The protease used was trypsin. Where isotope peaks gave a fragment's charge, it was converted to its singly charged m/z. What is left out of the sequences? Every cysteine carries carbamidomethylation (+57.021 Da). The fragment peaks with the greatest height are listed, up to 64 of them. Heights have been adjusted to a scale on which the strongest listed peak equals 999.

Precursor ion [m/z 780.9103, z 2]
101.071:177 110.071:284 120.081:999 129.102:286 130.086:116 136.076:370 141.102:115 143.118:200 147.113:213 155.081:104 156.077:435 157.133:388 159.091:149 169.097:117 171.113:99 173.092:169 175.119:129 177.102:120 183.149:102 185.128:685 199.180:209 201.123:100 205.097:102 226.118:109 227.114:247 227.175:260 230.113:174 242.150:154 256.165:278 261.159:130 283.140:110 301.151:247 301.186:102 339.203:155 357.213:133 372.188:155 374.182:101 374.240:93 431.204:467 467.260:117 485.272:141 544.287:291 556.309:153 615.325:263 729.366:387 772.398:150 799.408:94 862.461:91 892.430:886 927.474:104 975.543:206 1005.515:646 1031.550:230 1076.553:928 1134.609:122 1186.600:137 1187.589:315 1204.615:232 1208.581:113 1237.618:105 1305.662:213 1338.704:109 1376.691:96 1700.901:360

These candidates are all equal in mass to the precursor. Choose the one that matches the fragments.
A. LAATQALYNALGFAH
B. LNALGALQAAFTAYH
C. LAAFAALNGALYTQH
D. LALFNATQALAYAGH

A

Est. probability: 0.99
Peak annotations: 101.071 imm Q, 110.071 imm H, 120.081 imm F, 136.076 imm Y, 143.118 internal LG-CO, 155.081 internal AT-H2O, 156.077 y1, 157.133 a2, 171.113 internal LG, 173.092 internal AT, 177.102 internal GF-CO, 185.128 b2, 205.097 internal GF, 227.114 y2, 230.113 internal TQ, 242.150 internal ALG, 256.165 b3, 283.140 internal ATQ-H2O, 301.151 internal ATQ, 339.203 b4-H2O, 357.213 b4, 372.188 internal AATQ, 374.182 y3, 431.204 y4, 467.260 b5-H2O, 485.272 b5, 544.287 y5, 556.309 b6, 615.325 y6, 729.366 y7, 772.398 parent-NH3 2+, 892.430 y8, 1005.515 y9, 1076.553 y10, 1187.589 y11-NH3, 1204.615 y11, 1305.662 y12, 1376.691 y13